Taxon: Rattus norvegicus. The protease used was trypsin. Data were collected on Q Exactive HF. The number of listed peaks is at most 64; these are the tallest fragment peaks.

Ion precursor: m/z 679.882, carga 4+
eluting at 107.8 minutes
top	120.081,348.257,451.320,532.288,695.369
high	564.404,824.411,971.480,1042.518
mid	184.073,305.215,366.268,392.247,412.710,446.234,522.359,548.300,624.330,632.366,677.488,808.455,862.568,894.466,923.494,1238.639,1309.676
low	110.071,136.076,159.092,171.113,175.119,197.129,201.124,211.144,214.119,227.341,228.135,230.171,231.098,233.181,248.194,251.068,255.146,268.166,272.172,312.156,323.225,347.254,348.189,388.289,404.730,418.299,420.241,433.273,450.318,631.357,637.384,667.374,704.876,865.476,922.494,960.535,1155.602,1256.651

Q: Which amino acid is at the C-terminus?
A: Lysine [K].

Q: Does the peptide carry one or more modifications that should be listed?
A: Yes, this peptide has a TMTpro tag on the N-terminus and a TMTpro tag on K19.

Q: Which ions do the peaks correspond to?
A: 451.320 = y1, 564.404 = y2, 677.488 = y3, 862.568 = y5, 420.241 = b1, 548.300 = b2, 695.369 = b3, 824.411 = b4, 971.480 = b5, 1042.518 = b6, 1155.602 = b7, 1256.651 = b8, 1238.639 = b8-H2O, 1309.676 = b9-H2O, 392.247 = a1, 667.374 = a3, 171.113 = internal AV, 214.119 = internal VN, 120.081 = immonium F, 305.215 = cleaved tag

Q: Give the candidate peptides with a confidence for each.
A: [TMTpro]-DQFEFALTAVAEEVNAILK[TMTpro]
Posterior probability: 0.99

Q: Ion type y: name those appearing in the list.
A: y1, y2, y3 and y5.

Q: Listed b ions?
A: b1, b2, b3, b4, b5, b6, b7 and b8.

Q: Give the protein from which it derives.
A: Receptor-type tyrosine-protein phosphatase-like N (Ptprn, Q63259), residues 961 to 979.

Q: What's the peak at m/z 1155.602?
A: m/z: 1155.602 | Ion: b7 | Description: the first 7 residues (DQFEFAL), charge 1+